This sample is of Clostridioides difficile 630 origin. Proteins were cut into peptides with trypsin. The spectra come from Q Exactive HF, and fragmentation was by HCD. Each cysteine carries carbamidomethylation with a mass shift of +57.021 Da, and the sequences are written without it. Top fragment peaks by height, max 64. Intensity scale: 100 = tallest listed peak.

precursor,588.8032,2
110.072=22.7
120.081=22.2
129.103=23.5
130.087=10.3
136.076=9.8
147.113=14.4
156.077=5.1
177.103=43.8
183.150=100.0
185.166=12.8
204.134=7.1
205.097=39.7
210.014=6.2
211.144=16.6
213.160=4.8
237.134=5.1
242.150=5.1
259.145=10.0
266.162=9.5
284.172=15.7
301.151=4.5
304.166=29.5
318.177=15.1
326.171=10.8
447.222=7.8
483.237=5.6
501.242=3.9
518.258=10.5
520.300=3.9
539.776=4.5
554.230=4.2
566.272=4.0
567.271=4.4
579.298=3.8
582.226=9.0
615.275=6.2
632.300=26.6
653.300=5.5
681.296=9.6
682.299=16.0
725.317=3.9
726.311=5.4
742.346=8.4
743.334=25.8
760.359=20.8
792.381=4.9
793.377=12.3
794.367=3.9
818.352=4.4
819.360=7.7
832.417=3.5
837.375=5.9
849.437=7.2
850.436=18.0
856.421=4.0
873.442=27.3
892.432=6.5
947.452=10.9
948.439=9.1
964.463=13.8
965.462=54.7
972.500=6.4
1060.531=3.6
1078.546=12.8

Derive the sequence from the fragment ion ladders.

At charge 2+, a precursor m/z of 588.8032 gives a neutral mass of 1175.592 Da.

We read the y series from the C-terminus, starting from water plus a proton (19.018):
y1 147.113: +128.095 = K
y2 204.134: +57.021 = G
y3 318.177: +114.043 = N
y4 447.222: +129.045 = E
y5 518.258: +71.036 = A
y6 632.300: +114.042 = N
y7 760.359: +128.059 = Q
y8 873.442: +113.083 = L/I
Remaining mass between the last y ion and MH+: 303.16 = a gap that fits F + R (order open)

b-ion series, N-terminus onward, starting at 1.007 (a proton):
b2 205.097: +204.090 = a gap that fits F + G (order open)
b3 304.166: +99.069 = V

Combined: {204.090}VLQNAENGK. These steps give only the mass of each gap. Each L may be isoleucine.

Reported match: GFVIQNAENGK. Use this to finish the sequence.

GF weighs 204.090, for the gap of 204.090.
Peptide mass: 1175.593 Da (calculated).

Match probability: 99%
Explained peaks:
177.103 a2
205.097 b2
304.166 b3
873.442 y8
632.300 y6
743.334 y7-NH3
129.103 y1-H2O
120.081 imm F
760.359 y7
318.177 y3
147.113 y1
518.258 y5
130.087 y1-NH3
742.346 y7-H2O
447.222 y4
204.134 y2
615.275 y6-NH3
301.151 y3-NH3
856.421 y8-NH3